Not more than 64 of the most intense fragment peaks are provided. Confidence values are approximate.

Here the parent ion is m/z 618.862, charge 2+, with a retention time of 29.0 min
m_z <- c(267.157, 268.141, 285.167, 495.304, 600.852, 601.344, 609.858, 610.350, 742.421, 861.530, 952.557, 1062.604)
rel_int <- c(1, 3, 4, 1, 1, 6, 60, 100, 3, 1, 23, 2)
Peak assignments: 742.42 = y(7), 952.56 = y(9), 285.17 = b(2), 495.30 = b(4), 861.53 = b(8), 1062.60 = b(10), 267.16 = b(2)-H2O, 268.14 = b(2)-NH3, 609.86 = precursor-H2O 2+, 610.35 = precursor-NH3 2+
ID: QRPIPLGVSNR, strong
Mods: none
Intensity explained: 96%
Backbone bonds with an ion: 4 of 10
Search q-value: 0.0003
Neutral mass: 1235.709 Da
Order not shown by the fragments: Q1-R2, P3-I4, P5-V8, S9-N10

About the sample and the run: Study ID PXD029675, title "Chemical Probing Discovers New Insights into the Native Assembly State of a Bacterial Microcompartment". The sample material stems from Salmonella enterica subsp. enterica serovar Typhimurium str. LT2. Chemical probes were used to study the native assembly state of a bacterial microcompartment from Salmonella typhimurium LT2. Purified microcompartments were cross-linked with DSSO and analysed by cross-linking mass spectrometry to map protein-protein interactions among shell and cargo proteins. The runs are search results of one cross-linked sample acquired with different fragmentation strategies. Sample details: strain: LT2; treatment: DSSO cross-linker. The protease here was trypsin. Acquisition: CID on Orbitrap Fusion Lumos.